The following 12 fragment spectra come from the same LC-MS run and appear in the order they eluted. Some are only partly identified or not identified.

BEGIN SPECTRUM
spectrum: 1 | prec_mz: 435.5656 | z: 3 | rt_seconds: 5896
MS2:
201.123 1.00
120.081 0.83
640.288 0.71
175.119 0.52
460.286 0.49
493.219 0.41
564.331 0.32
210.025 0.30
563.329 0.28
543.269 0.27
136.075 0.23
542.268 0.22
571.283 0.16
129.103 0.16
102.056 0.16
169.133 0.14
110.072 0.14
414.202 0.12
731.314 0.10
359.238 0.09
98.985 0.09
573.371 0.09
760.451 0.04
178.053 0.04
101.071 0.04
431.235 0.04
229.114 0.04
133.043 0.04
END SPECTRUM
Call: GRDIEC[Carbamidomethyl]LTLAR at M+1
Estimated confidence: 0.99
Calculated monoisotopic mass: 1302.6714 Da | Explained intensity: 23% | Bonds covered: 5 of 10 | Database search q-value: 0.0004 | Protein match: Formyltetrahydrofolate deformylase (purU-I, Q88R07) | Position in protein: 255-265 | Protein's organism: Pseudomonas putida | Order not fixed by the main ion series: G1-E5, L9-A10
Fragment annotation:
102.056 Imm-E
133.043 Imm-C(cam)
175.119 y(1)
359.238 y(3)
460.286 y(4)
571.283 b(5)
573.371 y(5)
731.314 b(6)

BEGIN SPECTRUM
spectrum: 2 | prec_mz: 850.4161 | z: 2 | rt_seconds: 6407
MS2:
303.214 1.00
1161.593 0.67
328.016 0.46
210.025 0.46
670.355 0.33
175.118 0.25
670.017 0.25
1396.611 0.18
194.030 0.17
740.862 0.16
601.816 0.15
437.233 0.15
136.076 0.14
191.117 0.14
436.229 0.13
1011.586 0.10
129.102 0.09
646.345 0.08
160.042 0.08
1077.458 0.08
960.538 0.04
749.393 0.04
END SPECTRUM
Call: AFYDGNAWKVEDKR at M+1
Estimated confidence: 0.90
Calculated monoisotopic mass: 1697.8162 Da | Explained intensity: 41% | Bonds covered: 5 of 13 | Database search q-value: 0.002 | Protein match: DNA topoisomerase 1 (topA, Q88KZ9) | Position in protein: 856-869 | Protein's organism: Pseudomonas putida | Order not fixed by the main ion series: A1-F2, Y3-D4, G5-K9, V10-D12
Fragment annotation:
136.076 Imm-Y
175.118 y(1)
191.117 a(2)
303.214 y(2)
601.816 y(10)²⁺
646.345 y(5)
740.862 y(12)²⁺
1396.611 b(12)

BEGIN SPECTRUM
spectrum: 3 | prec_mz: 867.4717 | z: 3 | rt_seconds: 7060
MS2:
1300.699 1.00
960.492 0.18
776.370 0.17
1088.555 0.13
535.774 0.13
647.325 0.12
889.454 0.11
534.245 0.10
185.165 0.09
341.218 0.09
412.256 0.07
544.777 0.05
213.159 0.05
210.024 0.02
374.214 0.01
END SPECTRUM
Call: LTLDLGLPGYAQLREALMPRSER at M+1
Estimated confidence: 0.20
Not ruled out: LTLDLGLPGYAQLREALMPR[Deamidated]SER, probability 0.10; LTLDLGLPGYAQ[Deamidated]LREALMPRSER, probability 0.05; something unlisted, probability 0.65
Fragment annotation under the best match:
535.774 y(9)-H2O²⁺
544.777 y(9)²⁺
1088.555 y(9)

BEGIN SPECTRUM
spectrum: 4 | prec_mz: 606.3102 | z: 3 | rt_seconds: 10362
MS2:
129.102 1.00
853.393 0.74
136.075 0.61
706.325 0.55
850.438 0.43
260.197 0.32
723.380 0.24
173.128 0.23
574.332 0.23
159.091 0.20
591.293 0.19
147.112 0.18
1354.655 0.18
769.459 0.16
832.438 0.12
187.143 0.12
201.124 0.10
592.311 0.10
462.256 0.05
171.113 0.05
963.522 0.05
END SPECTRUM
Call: LGYKPGFSIFDESDIK at M+1
Estimated confidence: 0.98
Calculated monoisotopic mass: 1814.9091 Da | Explained intensity: 82% | Bonds covered: 8 of 15 | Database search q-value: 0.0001 | Protein match: ATP-dependent DNA helicase Rep (rep, Q88CB7) | Position in protein: 100-115 | Protein's organism: Pseudomonas putida | Order not fixed by the main ion series: L1-G2, Y3-S8, S13-D14
Fragment annotation:
129.102 y(1)-H2O
136.075 Imm-Y
147.112 y(1)
171.113 b(2)
173.128 SI-CO internal
201.124 SI internal
260.197 y(2)
462.256 y(4)
591.293 y(5)
706.325 y(6)
832.438 b(8)-H2O
850.438 b(8)
853.393 y(7)
963.522 b(9)
1354.655 b(12)

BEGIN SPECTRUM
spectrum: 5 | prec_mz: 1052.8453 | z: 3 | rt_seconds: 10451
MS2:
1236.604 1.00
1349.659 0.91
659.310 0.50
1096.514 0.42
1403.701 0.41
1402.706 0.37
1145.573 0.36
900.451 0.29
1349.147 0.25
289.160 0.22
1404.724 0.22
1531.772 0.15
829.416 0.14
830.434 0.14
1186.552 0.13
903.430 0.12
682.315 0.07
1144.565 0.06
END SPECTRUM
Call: IGGDNPQPAIMQEC[Carbamidomethyl]RDALTSVAGIPASDNR at M+3
Estimated confidence: 0.60
Not ruled out: something unlisted, probability 0.40
Fragment annotation:
289.160 y(2)
659.310 y(6)
682.315 b(7)
829.416 y(8)
900.451 y(9)
1236.604 y(23)²⁺
1349.147 y(25)²⁺
1349.659 y(25)²⁺+i

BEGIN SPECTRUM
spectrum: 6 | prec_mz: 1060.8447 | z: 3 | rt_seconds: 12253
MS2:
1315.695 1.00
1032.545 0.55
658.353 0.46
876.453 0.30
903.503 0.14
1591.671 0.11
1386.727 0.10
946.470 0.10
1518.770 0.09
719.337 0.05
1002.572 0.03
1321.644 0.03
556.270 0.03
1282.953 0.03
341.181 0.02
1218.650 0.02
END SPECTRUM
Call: AGVEAQYNIDQGDTEWAPSVGIGLNFGGSPK at M+3
Estimated confidence: 0.60
Not ruled out: something unlisted, probability 0.40
Fragment annotation:
556.270 b(6)
719.337 b(7)
876.453 y(9)
946.470 b(9)
1591.671 b(15)

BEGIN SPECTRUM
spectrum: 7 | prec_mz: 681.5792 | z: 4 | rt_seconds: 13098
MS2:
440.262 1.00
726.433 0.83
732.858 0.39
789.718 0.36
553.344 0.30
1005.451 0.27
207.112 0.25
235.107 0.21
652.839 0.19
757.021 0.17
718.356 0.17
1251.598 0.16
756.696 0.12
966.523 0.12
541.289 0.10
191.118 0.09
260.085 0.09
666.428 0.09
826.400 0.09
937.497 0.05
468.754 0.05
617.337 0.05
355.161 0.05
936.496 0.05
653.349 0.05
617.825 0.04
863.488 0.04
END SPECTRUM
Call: AFWPEQWEAIC[Carbamidomethyl]AANNAHPPMILR at M+1
Estimated confidence: 0.55
Not ruled out: something unlisted, probability 0.45
Fragment annotation:
191.118 a(2)
355.161 PEQ internal
617.337 y(11)²⁺
652.839 y(12)²⁺
726.433 y(6)
732.858 y(13)²⁺
863.488 y(7)

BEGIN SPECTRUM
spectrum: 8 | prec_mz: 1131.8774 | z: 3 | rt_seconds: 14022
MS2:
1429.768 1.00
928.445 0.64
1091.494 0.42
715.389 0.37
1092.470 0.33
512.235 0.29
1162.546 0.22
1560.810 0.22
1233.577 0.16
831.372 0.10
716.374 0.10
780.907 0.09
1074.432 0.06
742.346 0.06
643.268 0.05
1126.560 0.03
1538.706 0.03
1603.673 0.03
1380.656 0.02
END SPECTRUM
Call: NAC[Carbamidomethyl]TVDAVITVVDSPAVAAGTFAAYPDQVDAQR at M+1
Estimated confidence: 0.65
Not ruled out: N[Deamidated]AC[Carbamidomethyl]TVDAVITVVDSPAVAAGTFAAYPDQVDAQR, probability 0.25
Protein match: Protein CobW (cobW, Q88H57) | Position in protein: 126-158 | Protein's organism: Pseudomonas putida
Fragment annotation under the best match:
716.374 y(6)
831.372 b(8)
928.445 y(8)
1091.494 y(9)
1126.560 b(11)-H2O
1162.546 y(10)
1233.577 y(11)
1380.656 y(12)
1538.706 y(14)

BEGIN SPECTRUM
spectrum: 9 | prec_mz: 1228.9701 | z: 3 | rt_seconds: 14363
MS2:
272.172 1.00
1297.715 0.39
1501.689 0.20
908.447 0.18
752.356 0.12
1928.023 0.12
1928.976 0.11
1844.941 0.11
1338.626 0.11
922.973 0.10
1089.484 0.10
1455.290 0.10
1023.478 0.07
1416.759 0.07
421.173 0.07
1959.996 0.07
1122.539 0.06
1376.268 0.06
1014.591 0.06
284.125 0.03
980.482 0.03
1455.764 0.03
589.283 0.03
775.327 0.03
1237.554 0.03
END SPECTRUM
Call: FSADPADASAGVPLVVLIN[Deamidated]GGSASASEIVAGALQDQKR at M+2
Estimated confidence: 0.60
Not ruled out: something unlisted, probability 0.40
Fragment annotation:
284.125 ADP internal
421.173 b(4)
775.327 b(8)
922.973 y(19)²⁺
980.482 y(20)²⁺
1089.484 b(12)
1297.715 y(26)²⁺
1844.941 y(19)
1959.996 y(20)

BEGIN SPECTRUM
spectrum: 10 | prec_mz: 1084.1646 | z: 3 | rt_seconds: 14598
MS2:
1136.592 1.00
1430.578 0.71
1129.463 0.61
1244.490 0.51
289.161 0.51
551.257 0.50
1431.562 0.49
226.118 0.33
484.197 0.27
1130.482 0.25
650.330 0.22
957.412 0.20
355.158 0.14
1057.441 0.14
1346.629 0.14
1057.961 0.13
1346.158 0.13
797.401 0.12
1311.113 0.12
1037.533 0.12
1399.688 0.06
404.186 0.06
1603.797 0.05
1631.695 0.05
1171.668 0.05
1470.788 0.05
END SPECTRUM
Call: GGILKYFEEVPQEESLWDGDC[Carbamidomethyl]FVFDNR at M+1
Estimated confidence: 0.90
Calculated monoisotopic mass: 3248.4761 Da | Explained intensity: 74% | Bonds covered: 11 of 26 | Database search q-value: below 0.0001 | Protein match: tRNA uridine(34) hydroxylase (trhO, Q88M17) | Position in protein: 204-230 | Protein's organism: Pseudomonas putida | Order not fixed by the main ion series: G1-E9, P11-L16, G19-D20, N26-R27
Fragment annotation:
226.118 PQ internal
289.161 y(2)
355.158 PQE internal
404.186 y(3)
551.257 y(4)
650.330 y(5)
797.401 y(6)
957.412 y(7)
1037.533 b(9)
1057.441 y(17)²⁺
1129.463 y(9)
1136.592 b(10)
1244.490 y(10)
1430.578 y(11)

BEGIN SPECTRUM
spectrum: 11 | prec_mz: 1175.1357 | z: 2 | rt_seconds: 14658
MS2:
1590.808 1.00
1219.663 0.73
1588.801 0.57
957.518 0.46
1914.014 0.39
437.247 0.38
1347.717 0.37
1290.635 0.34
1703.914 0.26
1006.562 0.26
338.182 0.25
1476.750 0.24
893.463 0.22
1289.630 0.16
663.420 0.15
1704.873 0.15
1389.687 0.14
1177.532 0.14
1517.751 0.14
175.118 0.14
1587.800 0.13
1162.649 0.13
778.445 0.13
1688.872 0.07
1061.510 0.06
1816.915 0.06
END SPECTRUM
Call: ALYSPLLNEQGGVIDDLIVYR at M+1
Estimated confidence: 0.99
Calculated monoisotopic mass: 2347.2424 Da | Explained intensity: 72% | Bonds covered: 14 of 20 | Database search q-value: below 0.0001 | Protein match: Aminomethyltransferase (gcvT, Q88CI7) | Position in protein: 83-103 | Protein's organism: Pseudomonas putida | Order not fixed by the main ion series: A1-S4, P5-L6, G12-V13
Fragment annotation:
175.118 y(1)
338.182 y(2)
437.247 y(3)
663.420 y(5)
778.445 y(6)
893.463 y(7)
957.518 y(17)²⁺
1006.562 y(8)
1162.649 y(10)
1219.663 y(11)
1347.717 y(12)
1476.750 y(13)
1590.808 y(14)
1703.914 y(15)
1914.014 y(17)

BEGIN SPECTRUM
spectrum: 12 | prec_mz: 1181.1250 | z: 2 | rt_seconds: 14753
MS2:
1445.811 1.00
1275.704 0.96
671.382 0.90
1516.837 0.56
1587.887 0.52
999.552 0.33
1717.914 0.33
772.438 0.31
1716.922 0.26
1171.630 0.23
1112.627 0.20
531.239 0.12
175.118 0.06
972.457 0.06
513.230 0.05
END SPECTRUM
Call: SGSADLLEAAGIYLNLTPTQVAR at M+1
Estimated confidence: 0.99
Calculated monoisotopic mass: 2359.2383 Da | Explained intensity: 100% | Bonds covered: 12 of 22 | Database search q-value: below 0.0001 | Protein match: Anthranilate phosphoribosyltransferase (trpD, Q88QR7) | Position in protein: 120-142 | Protein's organism: Pseudomonas putida | Order not fixed by the main ion series: S1-L6, N15-L16, P18-A22
Fragment annotation:
175.118 y(1)
513.230 b(6)-H2O
531.239 b(6)
671.382 y(6)
772.438 y(7)
972.457 b(11)
999.552 y(9)
1112.627 y(10)
1171.630 precursor-H2O²⁺
1275.704 y(11)
1445.811 y(13)
1516.837 y(14)
1587.887 y(15)
1716.922 y(16)
1717.914 y(16)+i

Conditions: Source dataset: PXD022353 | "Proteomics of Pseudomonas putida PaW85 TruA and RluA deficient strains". Sample organism: Pseudomonas putida KT2440. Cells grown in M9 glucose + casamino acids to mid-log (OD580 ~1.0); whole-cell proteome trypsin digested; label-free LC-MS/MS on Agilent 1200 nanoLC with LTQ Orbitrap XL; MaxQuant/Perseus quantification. Sample conditions: strain: PaW85 (KT2440 isogenic); material: whole cells; genotype: wild type; medium: M9 glucose + casamino acids; time: mid-log phase. Peptides were generated by digestion with trypsin. The data come from LTQ Orbitrap XL.